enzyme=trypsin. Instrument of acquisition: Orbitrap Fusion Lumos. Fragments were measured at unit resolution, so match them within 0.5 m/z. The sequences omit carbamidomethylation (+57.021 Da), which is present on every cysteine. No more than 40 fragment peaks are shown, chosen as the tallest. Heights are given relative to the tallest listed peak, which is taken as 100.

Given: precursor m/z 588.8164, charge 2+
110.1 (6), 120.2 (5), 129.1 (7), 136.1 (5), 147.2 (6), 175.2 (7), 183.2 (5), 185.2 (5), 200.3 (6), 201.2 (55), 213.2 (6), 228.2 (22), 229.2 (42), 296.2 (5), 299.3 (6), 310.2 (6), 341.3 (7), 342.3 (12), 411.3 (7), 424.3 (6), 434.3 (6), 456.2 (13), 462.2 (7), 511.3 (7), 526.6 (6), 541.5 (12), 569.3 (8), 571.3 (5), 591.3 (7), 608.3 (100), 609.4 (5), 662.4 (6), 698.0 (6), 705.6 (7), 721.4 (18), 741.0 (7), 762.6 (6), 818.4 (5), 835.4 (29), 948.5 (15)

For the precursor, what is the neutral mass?
It is 1175.618 Da, since (m/z − 1.00728) × 2 gives that value.

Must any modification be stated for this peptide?
No.

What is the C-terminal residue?
Lysine, i.e. K.

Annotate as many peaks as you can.
129.1	y1-H2O
136.1	immonium Y
147.2	y1
201.2	a2
229.2	b2
310.2	y2
342.3	b3
424.3	y3
456.2	b4
511.3	y4
569.3	b5
591.3	y5-NH3
608.3	y5
609.4	y5 iso1
721.4	y6
818.4	y7-NH3
835.4	y7
948.5	y8

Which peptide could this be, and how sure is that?
DLLNIPSNYK 99%

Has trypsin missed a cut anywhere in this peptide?
No.